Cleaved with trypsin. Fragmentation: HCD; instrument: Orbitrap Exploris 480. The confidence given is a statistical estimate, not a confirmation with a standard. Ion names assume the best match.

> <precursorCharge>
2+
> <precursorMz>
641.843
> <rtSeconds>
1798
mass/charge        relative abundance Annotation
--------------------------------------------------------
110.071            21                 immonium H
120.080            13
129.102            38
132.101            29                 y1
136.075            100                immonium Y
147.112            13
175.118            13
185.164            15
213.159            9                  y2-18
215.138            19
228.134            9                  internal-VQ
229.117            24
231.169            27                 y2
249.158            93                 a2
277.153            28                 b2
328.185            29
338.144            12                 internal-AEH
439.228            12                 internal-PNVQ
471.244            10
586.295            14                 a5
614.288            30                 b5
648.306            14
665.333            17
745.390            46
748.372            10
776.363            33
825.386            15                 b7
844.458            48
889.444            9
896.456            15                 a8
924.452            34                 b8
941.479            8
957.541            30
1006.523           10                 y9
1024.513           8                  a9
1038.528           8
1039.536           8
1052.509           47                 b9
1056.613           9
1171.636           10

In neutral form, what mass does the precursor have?
1281.671 Da, which is the difference m/z − 1.00728 multiplied by 2.

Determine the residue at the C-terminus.
L/I, that is, leucine or isoleucine.

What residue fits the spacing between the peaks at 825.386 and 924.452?
Gap 99.066: valine (V), residue mass 99.068.

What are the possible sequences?
YIAEHPNVQVI (confident, 99%)

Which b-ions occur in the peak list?
b2, b5, b7, b8 and b9.

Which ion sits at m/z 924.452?
The ion at m/z 924.452 is b8, corresponding to the first 8 residues (YIAEHPNV), charge 1+.